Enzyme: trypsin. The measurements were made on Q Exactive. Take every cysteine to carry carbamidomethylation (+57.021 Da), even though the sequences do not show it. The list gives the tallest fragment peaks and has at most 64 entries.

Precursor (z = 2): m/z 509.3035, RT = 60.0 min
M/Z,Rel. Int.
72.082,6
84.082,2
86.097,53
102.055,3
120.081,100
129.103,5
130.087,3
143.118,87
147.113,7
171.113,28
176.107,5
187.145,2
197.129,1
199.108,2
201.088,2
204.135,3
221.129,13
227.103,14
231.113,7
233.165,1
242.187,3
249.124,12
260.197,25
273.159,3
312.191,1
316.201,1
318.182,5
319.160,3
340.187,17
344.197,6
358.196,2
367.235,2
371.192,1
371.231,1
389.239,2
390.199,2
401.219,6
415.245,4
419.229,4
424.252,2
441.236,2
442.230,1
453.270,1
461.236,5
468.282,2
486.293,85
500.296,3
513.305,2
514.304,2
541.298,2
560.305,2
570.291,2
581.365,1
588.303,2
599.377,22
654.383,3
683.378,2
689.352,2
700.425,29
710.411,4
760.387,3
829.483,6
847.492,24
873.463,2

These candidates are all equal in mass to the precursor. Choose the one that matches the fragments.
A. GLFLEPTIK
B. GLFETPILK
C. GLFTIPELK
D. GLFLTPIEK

Answer: C (GLFTIPELK).

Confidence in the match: near certain
Identified fragments: 84.082 -> K-NH3 immonium | 86.097 -> L/I immonium | 102.055 -> E immonium | 120.081 -> F immonium | 129.103 -> y1-H2O | 130.087 -> y1-NH3 | 143.118 -> a2 | 147.113 -> y1 | 171.113 -> b2 | 199.108 -> internal PE-CO | 221.129 -> internal FT-CO | 227.103 -> internal PE | 231.113 -> internal FT-H2O | 242.187 -> y2-H2O | 249.124 -> internal FT | 260.197 -> y2 | 312.191 -> internal TIP | 318.182 -> b3 | 340.187 -> internal IPE | 371.231 -> y3-H2O | 389.239 -> y3 | 401.219 -> b4-H2O | 415.245 -> y7-H2O++ | 419.229 -> b4 | 424.252 -> y7++ | 441.236 -> internal TIPE | 453.270 -> internal IPEL | 468.282 -> y4-H2O | 486.293 -> y4 | 500.296 -> precursor-H2O++ | 514.304 -> b5-H2O | 581.365 -> y5-H2O | 599.377 -> y5 | 700.425 -> y6 | 829.483 -> y7-H2O | 847.492 -> y7
Looks chimeric with: VAAEGIILAEVAADGK, 3+, precursor 509.62. Ions: 204.135 -> y2 | 319.160 -> y3 | 371.192 -> b4 | 390.199 -> y4 | 461.236 -> y5 | 541.298 -> b6 | 560.305 -> y6 | 654.383 -> b7 | 689.352 -> y7 | 760.387 -> y8 | 873.463 -> y9